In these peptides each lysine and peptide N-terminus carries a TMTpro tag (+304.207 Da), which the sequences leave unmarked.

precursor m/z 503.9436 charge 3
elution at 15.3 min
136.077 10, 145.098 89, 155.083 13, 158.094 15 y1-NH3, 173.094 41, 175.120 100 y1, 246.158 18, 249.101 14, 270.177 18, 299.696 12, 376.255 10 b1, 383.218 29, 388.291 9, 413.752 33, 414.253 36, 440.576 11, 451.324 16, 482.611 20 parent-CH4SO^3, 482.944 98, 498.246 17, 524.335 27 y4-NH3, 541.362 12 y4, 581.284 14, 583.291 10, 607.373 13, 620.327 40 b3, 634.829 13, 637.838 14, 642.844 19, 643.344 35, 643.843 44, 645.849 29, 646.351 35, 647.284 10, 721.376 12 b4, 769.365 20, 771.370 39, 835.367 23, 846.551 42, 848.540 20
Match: AEDTTM[+15.9949]PIRR (confidence 0.99)
Monoisotopic mass: 1508.7942 Da
Backbone bonds with an ion: 5 of 9
Protein: Heterochromatin protein 1-binding protein 3 (Hp1bp3, Q3TEA8)
Organism: Mus musculus
Order not fixed by the main ion series: E2-D3, T5-M6, P7-R9

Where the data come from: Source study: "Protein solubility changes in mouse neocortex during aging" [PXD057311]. The origin of the sample is Mus musculus. Neocortex tissue fractions run on short gels, in-gel trypsin digestion, TMT 18-plex labelling, pooling, basic pH reverse phase fractionation, nano C18 LC-MS/MS (90 min gradient) in data-dependent HCD mode on an Orbitrap. Sample conditions: run type: fraction series; material: neocortex; fraction: basic pH fraction 30. Proteins were proteolysed with trypsin. The measurements used Orbitrap Exploris 480 as the mass spectrometer and HCD for fragmentation.